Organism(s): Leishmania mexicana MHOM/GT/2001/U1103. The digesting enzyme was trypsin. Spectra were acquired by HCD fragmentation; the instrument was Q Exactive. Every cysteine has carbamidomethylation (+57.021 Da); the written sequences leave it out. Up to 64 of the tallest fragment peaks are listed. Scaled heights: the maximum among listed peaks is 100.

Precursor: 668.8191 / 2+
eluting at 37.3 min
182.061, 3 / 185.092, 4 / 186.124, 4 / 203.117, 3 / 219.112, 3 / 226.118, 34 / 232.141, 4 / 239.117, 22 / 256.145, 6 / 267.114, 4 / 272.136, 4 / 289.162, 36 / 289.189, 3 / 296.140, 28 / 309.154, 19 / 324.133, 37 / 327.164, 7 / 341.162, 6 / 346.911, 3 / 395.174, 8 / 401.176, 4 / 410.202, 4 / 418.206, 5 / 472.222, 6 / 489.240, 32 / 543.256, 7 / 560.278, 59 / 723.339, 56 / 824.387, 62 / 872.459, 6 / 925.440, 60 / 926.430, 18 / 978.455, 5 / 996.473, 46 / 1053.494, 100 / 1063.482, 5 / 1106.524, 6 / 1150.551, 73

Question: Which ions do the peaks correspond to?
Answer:
232.141,y(2)
289.162,y(3)
418.206,y(4)
489.240,y(5)
560.278,y(6)
723.339,y(7)
824.387,y(8)
925.440,y(9)
996.473,y(10)
1053.494,y(11)
1150.551,y(12)
341.162,b(3)
272.136,y(3)-NH3
401.176,y(4)-NH3
472.222,y(5)-NH3
543.256,y(6)-NH3
978.455,y(10)-H2O
256.145,a(2)
226.118,int. PGA
327.164,int. PGAT

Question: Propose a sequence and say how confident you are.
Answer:
  WPGATTYAAEGGR (prob. 99%)

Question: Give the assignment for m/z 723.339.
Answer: m/z 723.339, ion y(7), the last 7 residues (YAAEGGR), charge 1+.

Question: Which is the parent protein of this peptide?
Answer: Flagellar radial spoke protein (LMXM_13_0430, E9AP67), residues 513 to 525.

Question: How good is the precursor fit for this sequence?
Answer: The m/z calculates to 668.8177, so the error is +2.2 ppm.